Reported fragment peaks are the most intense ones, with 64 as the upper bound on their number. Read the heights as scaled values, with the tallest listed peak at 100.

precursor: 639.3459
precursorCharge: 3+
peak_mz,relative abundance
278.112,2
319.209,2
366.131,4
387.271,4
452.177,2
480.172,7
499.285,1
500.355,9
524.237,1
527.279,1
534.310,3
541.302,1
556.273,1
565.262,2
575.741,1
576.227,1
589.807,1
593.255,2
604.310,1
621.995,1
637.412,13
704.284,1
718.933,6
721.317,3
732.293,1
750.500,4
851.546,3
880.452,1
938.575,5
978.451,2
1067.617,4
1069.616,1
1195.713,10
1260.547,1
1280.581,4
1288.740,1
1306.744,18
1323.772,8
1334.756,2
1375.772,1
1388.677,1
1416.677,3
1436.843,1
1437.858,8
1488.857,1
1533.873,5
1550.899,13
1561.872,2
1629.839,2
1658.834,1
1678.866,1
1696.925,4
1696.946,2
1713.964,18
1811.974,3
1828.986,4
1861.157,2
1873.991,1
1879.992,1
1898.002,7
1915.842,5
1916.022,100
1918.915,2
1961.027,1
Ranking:
- SDYNIQKESTLHLVLR (0.99)
Mods: none
Monoisotopic mass: 1915.0163 Da
Precursor error: -0.2 ppm
Backbone bonds with an ion: 13 of 15
Measured neutral mass: 1915.016 Da
Termini: one end was not made by the enzyme
Order not fixed by the main ion series: V14-R16
Ions assigned:
1916.022	prec
1713.964	y14
1306.744	y11-NH3
1550.899	y13
637.412	y5
1195.713	y10
500.355	y4
1323.772	y11
480.172	b4
718.933	y12++
1533.873	y13-NH3
938.575	y8
1067.617	y9
387.271	y3
1828.986	y15
750.500	y6
366.131	b3
1811.974	y15-NH3
851.546	y7
534.310	y9++
721.317	b6
1416.677	b12
978.451	b8
278.112	int. YN
452.177	a4
319.209	y5++
1696.946	y14-NH3
565.262	a5
593.255	b5
499.285	int. IQKE
1388.677	a12
524.237	b9-H2O++
1436.843	y12
704.284	b6-NH3
576.227	b5-NH3

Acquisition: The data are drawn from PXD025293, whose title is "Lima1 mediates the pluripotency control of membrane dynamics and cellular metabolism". Sample origin: Mus musculus. The sample: treatment: proximity-dependent biotinylation of Lima1 interactors; extract: anti-biotin antibody enrichment of biotinylated peptides. The protease used was trypsin. The instrument in this experiment was timsTOF Pro. Charge deconvolution was applied to those fragments whose charge was readable.